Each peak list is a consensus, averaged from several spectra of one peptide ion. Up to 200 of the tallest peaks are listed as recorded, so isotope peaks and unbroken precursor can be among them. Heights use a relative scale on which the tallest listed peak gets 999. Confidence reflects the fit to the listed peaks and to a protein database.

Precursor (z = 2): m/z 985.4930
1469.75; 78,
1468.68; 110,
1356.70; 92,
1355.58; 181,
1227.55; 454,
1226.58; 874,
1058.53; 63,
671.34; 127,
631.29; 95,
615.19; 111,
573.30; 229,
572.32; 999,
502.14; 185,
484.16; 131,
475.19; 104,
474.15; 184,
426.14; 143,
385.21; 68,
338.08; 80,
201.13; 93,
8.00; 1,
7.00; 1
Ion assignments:
ion	m/z
y5+	475.19
y6+	572.32
y7+	671.34
y10+	1058.53
y12+	1226.58
y13+	1355.58
y14+	1468.68
b5+	502.14
b6+	615.19
y2-NH3+	201.13
b5-H2O+	484.16
a5+	474.15
y6+ M+1	573.30
y12+ M+1	1227.55
y13+ M+1	1356.70
y14+ M+1	1469.75
Interpretation: AMEGLLEPAEEEVPIGSAK
ID confidence: high, 90%
Modifications: none | Elemental formula: C85H140N20O31S | Bond coverage: 7 of 18 | Order taken from the database: A1-L5, P8-A9, I15-K19

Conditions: Taxonomy: Zea mays. MS/MS fragmentation: HCD. Fragment m/z values are accurate only to about 0.5.